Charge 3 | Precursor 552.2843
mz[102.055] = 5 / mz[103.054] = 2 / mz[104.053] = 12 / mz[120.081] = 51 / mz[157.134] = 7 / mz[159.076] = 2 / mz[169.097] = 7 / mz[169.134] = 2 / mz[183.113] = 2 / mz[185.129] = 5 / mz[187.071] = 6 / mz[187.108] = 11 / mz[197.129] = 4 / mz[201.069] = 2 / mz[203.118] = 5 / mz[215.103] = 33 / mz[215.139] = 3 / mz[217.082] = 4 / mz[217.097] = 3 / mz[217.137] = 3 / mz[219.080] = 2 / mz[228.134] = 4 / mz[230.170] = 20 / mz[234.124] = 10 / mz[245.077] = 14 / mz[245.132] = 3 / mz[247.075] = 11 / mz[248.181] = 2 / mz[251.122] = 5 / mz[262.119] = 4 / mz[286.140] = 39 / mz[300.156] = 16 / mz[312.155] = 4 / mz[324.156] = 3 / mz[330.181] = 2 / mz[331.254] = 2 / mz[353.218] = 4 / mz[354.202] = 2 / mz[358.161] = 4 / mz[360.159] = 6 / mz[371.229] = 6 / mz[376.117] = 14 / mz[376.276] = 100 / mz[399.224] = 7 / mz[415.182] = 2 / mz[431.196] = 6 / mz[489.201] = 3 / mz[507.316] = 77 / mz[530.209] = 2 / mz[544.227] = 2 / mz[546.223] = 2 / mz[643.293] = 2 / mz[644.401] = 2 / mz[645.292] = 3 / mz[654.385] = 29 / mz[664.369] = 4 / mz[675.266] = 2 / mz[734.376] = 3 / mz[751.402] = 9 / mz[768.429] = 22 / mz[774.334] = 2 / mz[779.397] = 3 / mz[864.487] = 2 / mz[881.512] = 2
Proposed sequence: VDALMDEINFMK[TMT6plex]
Probability correct: 99%
Close rivals: -
Formula: C70[13C]4H120N15[15N]O22S2 | Theoretical neutral mass: 1653.8309 Da | Error: +0.1 ppm | Organism: Homo sapiens | Measured neutral mass: 1653.831 Da | Order not fixed by the main ion series: V1-D2, M5-D6
Assigned peaks:
mz[102.055] = 5 [imm(E)] / mz[103.054] = 2 [?] / mz[104.053] = 12 [imm(M)] / mz[120.081] = 51 [imm(F)] / mz[157.134] = 7 [internal-AL-CO] / mz[159.076] = 2 [internal-DA-CO] / mz[169.097] = 7 [?] / mz[169.134] = 2 [?] / mz[183.113] = 2 [?] / mz[185.129] = 5 [internal-AL] / mz[187.071] = 6 [internal-DA] / mz[187.108] = 11 [a2] / mz[197.129] = 4 [?] / mz[201.069] = 2 [?] / mz[203.118] = 5 [?] / mz[215.103] = 33 [b2] / mz[215.139] = 3 [?] / mz[217.082] = 4 [internal-DE-CO] / mz[217.097] = 3 [?] / mz[217.137] = 3 [internal-LM-CO] / mz[219.080] = 2 [internal-MD-CO] / mz[228.134] = 4 [internal-IN] / mz[230.170] = 20 [whole tag] / mz[234.124] = 10 [internal-NF-CO] / mz[245.077] = 14 [internal-DE] / mz[245.132] = 3 [internal-LM] / mz[247.075] = 11 [internal-MD] / mz[248.181] = 2 [?] / mz[251.122] = 5 [?] / mz[262.119] = 4 [internal-NF] / mz[286.140] = 39 [b3] / mz[300.156] = 16 [internal-DAL] / mz[312.155] = 4 [?] / mz[324.156] = 3 [?] / mz[330.181] = 2 [?] / mz[331.254] = 2 [?] / mz[353.218] = 4 [?] / mz[354.202] = 2 [?] / mz[358.161] = 4 [internal-DEI] / mz[360.159] = 6 [internal-LMD] / mz[371.229] = 6 [a4] / mz[376.117] = 14 [internal-MDE] / mz[376.276] = 100 [y1] / mz[399.224] = 7 [b4] / mz[415.182] = 2 [?] / mz[431.196] = 6 [internal-DALM] / mz[489.201] = 3 [internal-LMDE] / mz[507.316] = 77 [y2] / mz[530.209] = 2 [?] / mz[544.227] = 2 [?] / mz[546.223] = 2 [?] / mz[643.293] = 2 [?] / mz[644.401] = 2 [?] / mz[645.292] = 3 [b6] / mz[654.385] = 29 [y3] / mz[664.369] = 4 [?] / mz[675.266] = 2 [?] / mz[734.376] = 3 [?] / mz[751.402] = 9 [y4-NH3] / mz[768.429] = 22 [y4] / mz[774.334] = 2 [b7] / mz[779.397] = 3 [?] / mz[864.487] = 2 [y5-NH3] / mz[881.512] = 2 [y5]

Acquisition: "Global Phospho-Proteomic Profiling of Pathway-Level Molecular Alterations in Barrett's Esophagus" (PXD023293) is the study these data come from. Sample organism: Homo sapiens. Sample conditions: material: esophageal biopsy; multiplexed: Barrett's esophagus, paired adjacent normal and non-Barrett's control biopsies. Peptides were generated by digestion with trypsin. Note that the instrument was Q Exactive HF-X. Charge deconvolution was applied to those fragments whose charge was readable.